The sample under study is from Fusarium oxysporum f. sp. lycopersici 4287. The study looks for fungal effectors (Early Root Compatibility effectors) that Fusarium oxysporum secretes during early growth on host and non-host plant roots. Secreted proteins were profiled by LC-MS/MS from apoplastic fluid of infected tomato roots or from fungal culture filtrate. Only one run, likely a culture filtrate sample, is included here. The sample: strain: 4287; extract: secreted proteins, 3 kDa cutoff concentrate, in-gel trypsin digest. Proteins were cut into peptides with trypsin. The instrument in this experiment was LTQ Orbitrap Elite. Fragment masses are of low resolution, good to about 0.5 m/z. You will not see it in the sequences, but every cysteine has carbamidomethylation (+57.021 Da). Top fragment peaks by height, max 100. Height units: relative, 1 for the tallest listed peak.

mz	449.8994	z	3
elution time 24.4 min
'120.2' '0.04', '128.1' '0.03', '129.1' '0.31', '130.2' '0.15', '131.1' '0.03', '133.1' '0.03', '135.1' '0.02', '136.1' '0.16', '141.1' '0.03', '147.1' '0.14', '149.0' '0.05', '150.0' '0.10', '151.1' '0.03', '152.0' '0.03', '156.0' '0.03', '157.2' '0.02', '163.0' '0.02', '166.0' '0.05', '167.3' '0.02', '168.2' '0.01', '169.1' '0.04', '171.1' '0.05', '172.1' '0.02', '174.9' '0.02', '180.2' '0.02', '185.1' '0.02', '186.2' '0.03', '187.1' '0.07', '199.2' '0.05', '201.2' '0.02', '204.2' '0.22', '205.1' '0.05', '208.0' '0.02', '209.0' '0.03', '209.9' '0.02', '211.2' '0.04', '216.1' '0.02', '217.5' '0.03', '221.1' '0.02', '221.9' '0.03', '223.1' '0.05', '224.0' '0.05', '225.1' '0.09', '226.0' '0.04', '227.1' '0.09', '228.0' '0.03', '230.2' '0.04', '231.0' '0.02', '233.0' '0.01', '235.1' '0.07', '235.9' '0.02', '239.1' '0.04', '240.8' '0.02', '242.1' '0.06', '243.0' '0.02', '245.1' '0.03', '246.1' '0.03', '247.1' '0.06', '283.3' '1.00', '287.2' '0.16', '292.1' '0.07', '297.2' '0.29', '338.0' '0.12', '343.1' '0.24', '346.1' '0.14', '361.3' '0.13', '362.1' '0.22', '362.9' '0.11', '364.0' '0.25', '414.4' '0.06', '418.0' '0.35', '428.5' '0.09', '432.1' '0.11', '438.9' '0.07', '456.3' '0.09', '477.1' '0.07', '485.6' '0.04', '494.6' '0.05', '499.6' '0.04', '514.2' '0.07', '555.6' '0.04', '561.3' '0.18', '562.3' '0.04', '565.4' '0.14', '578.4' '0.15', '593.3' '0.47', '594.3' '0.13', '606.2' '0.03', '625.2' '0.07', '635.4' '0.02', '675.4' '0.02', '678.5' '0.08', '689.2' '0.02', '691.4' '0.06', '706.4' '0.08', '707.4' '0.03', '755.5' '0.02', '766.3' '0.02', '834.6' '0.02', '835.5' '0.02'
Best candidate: ADRLHIQYM[Oxidation]GK
ID confidence: confident
Lower-ranked matches: nothing close
Mods: oxidation on M9
Calculated mass: 1346.6765 Da
Explained intensity: 32%
Cleavages seen: 8 of 10
Observed mass: 1346.676 Da
Stretches of unproven order: A1-D2, Y8-M9
Peak annotations:
129.1 → y1-H2O
136.1 → imm(Y)
147.1 → y1
187.1 → b2
204.2 → y2
297.2 → b5²⁺
343.1 → b3
418.0 → b7²⁺
456.3 → b4
514.2 → y4
593.3 → b5
594.3 → b5 iso1
706.4 → b6
707.4 → b6 iso1